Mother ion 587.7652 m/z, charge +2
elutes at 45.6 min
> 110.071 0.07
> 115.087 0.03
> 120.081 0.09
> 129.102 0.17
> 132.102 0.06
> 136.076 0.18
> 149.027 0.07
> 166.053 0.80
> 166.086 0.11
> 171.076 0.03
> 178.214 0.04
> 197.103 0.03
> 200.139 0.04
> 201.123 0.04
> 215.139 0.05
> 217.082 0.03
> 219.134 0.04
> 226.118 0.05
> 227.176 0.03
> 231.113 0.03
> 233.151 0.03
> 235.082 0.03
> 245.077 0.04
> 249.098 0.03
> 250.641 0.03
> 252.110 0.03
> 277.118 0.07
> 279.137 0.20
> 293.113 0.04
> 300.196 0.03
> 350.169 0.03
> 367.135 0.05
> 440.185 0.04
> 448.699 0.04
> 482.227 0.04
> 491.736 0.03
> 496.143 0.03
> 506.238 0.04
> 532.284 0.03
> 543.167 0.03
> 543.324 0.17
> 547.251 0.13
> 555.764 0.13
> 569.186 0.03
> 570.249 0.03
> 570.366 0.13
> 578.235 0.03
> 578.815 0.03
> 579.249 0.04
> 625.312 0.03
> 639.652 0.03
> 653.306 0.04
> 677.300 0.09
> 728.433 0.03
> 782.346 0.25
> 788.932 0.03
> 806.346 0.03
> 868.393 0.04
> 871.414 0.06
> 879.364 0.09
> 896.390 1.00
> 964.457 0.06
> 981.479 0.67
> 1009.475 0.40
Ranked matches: {"YERGFENIM[+15.9949]": 0.99}
Chemical formula: C51H75N13O17S
Bond coverage: 6 of 8
Source protein: Transmembrane protein 214 (TMEM214, Q6NUQ4)
Organism: Homo sapiens
Neutral mass: 1173.516 Da
Stretches of unproven order: Y1-E2, R3-G4
Matched peaks: Imm-F at 120.081 | Imm-Y at 136.076 | y1 at 166.053 | y2-CH4SO at 215.139 | int FE at 277.118 | y2 at 279.137 | b2 at 293.113 | b7-NH3++ at 440.185 | b7++ at 448.699 | b4 at 506.238 | precursor-CH4SO++ at 555.764 | precursor-NH3++ at 579.249 | a5 at 625.312 | b5 at 653.306 | b6 at 782.346 | a7 at 868.393 | b7-NH3 at 879.364 | b7 at 896.390 | a8 at 981.479 | b8 at 1009.475

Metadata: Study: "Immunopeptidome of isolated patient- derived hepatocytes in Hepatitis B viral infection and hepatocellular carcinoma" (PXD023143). The specimen is from Homo sapiens. Sample conditions: extract: HLA-I bound peptides (immunoprecipitation). Peptides analyzed as is, no protease digest. Mass spectrometer Orbitrap Fusion Lumos, fragmentation HCD.